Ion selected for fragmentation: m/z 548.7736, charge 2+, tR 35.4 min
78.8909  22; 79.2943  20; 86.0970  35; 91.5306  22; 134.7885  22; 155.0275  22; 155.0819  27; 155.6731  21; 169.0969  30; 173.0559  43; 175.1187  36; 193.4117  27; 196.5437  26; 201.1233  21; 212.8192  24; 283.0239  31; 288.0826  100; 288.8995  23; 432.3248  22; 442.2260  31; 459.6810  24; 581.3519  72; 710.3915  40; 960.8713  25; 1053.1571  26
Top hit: DGDVEGVLHR 99%
Formula: C45H73N15O17; Precursor error: +1.6 ppm; Bond coverage: 5 of 9; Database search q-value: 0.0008; Protein match: 10-formyltetrahydrofolate dehydrogenase (ALDH1L2, A0A671WGF7)
Fragment assignments:
  86.0970 imm(L/I)
  173.0559 b_2
  175.1187 y_1
  288.0826 b_3
  581.3519 y_5
  710.3915 y_6

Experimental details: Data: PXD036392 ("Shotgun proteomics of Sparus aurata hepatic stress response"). Sampled organism(s): Sparus aurata. The protease used was trypsin. Recorded on Q Exactive.